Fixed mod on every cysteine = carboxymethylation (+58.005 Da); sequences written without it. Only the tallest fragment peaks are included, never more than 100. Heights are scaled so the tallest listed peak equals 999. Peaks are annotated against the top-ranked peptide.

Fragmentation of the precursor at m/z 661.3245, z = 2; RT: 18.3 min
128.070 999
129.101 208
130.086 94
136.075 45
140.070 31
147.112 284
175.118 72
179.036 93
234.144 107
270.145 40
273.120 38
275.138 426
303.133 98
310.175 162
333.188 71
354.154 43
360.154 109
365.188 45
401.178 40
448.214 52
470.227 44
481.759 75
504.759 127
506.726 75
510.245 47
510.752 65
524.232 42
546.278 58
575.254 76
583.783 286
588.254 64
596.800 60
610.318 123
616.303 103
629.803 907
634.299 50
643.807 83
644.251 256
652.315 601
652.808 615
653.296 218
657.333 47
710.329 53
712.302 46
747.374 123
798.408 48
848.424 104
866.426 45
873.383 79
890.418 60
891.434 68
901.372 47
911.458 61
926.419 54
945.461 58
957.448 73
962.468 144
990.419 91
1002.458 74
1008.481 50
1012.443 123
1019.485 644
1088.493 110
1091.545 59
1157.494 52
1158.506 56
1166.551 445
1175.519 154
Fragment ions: y1 (147.112), y2 (234.144), y3 (365.188), y8 2+ (481.759), y9 (1091.545), y9 2+ (546.278), y10 2+ (596.800), b8 (957.448), b9 (1088.493), b10 (1175.519), y1-H2O (129.101), y1-NH3 (130.086), y5-NH3 2+ (303.133), y8-NH3 (945.461), b8-H2O 2+ (470.227), b10-NH3 (1158.506), prec-H2O 2+ (652.315), prec-NH3 2+ (652.808)
Possible peptides:
#1 ETEALRQEMSK, probability 95%
Mods: none
Formula: C53H92N16O21S
Precursor error: +0.1 ppm
Share of listed intensity explained: 28%
Bond coverage: 6 of 10
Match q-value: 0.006

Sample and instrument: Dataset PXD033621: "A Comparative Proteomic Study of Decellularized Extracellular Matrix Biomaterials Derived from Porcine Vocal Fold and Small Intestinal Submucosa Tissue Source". The sample is from Sus scrofa. Recorded for this sample: material: vocal fold; treatment: native (not decellularized). Enzyme used for proteolysis: trypsin. The instrument used was Orbitrap Fusion.